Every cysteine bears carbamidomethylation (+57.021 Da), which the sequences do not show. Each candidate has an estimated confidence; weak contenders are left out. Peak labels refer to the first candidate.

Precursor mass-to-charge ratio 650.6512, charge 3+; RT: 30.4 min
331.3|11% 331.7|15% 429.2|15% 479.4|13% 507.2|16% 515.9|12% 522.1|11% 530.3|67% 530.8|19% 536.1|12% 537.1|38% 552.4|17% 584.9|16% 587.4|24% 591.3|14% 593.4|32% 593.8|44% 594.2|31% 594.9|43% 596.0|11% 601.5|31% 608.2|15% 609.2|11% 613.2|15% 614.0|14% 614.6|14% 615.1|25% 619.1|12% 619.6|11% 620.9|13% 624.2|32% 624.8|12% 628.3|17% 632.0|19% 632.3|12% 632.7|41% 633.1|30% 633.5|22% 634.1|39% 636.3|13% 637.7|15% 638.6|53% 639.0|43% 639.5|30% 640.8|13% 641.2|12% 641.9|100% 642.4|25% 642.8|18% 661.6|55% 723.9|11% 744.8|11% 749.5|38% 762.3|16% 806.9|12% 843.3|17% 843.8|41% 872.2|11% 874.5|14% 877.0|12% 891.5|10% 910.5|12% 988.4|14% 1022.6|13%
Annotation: y6 at 661.6; y6(2+) at 331.3; y7 at 762.3; y8 at 891.5; y12(2+) at 601.5; b6 at 749.5; b9 at 988.4; b10(2+) at 530.3; b5-H2O at 632.3
Proposed sequence: NRTDYVPAAAETPSTSNR
ID confidence: high
Not ruled out: nothing close
Calculated monoisotopic mass: 1948.9239 Da
Precursor mass error: +4.0 ppm
Explained intensity: 18%
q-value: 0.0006
Residues the ladder does not order: N1-V6, P7-A9, P13-R18

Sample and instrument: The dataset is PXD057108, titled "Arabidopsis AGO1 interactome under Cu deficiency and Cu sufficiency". The sample under study is from Arabidopsis thaliana. The sample: strain: Col-0; material: seedlings; time: 12 days growth; extract: Strep-Tactin affinity purification of TST-AGO1 complexes. Protein cleavage by trypsin. The peptide ions were fragmented by CID; the mass spectrometer was Orbitrap Fusion. Low-resolution MS/MS; allow 0.5 m/z on fragment masses.